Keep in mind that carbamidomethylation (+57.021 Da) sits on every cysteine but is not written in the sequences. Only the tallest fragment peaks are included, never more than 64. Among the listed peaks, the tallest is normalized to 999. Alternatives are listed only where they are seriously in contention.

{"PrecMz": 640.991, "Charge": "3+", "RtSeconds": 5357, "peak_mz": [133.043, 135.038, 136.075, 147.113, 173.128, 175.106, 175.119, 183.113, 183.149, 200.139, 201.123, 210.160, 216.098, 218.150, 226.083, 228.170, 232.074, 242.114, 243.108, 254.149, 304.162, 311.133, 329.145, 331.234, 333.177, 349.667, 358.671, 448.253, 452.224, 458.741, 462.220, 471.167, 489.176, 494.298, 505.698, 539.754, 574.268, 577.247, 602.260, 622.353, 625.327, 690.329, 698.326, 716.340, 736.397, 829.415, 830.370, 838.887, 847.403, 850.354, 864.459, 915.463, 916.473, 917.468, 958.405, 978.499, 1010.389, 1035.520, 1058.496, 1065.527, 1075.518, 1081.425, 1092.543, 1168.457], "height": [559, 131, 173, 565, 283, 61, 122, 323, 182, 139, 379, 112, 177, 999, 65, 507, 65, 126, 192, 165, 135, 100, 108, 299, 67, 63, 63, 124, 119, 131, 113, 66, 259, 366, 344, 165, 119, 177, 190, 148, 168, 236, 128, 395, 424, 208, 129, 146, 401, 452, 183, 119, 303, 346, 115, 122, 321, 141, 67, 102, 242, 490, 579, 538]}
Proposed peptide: KVPGSSCIGGNQNQYLAK
Confidence in the match: 99%
Not ruled out: none in contention
PTMs: only the fixed ones
Molecular formula: C81H133N25O27S
Theoretical neutral mass: 1919.9523 Da
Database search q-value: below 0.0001
From protein: VPS10 domain-containing protein (TRIADDRAFT_58583, B3S339)
Position in protein: 722-739
Residues the ladder does not order: K1-V2, P3-C7
Peaks accounted for: 133.043 imm(C(cam)) | 136.075 imm(Y) | 147.113 y1 | 183.113 b4-NH3^2 | 200.139 y2-H2O | 201.123 y2-NH3 | 210.160 b2-H2O | 218.150 y2 | 228.170 b2 | 242.114 PGS internal | 243.108 NQ internal | 254.149 VPG internal | 329.145 PGSS internal | 331.234 y3 | 349.667 b7-H2O^2 | 358.671 b7^2 | 489.176 PGSSC internal | 494.298 y4 | 602.260 PGSSCI internal | 622.353 y5 | 698.326 b7-H2O | 716.340 b7 | 736.397 y6 | 829.415 b8 | 838.887 y16-NH3^2 | 847.403 y16^2 | 864.459 y7 | 978.499 y8 | 1035.520 y9 | 1075.518 y10-NH3 | 1092.543 y10
Likely co-fragmented peptide: ISACCLDEDAK, 2+, precursor 641.28. Ions: 333.177 y3 | 462.220 y4 | 577.247 y5 | 690.329 y6 | 1010.389 y8 | 1081.425 y9 | 1168.457 y10

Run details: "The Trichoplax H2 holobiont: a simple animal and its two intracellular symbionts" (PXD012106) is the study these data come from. The sample under study is from Trichoplax sp. H2. Sample conditions: material: whole animals. Proteolysis: trypsin. The mass spectrometer used was Q Exactive, with HCD as the fragmentation method.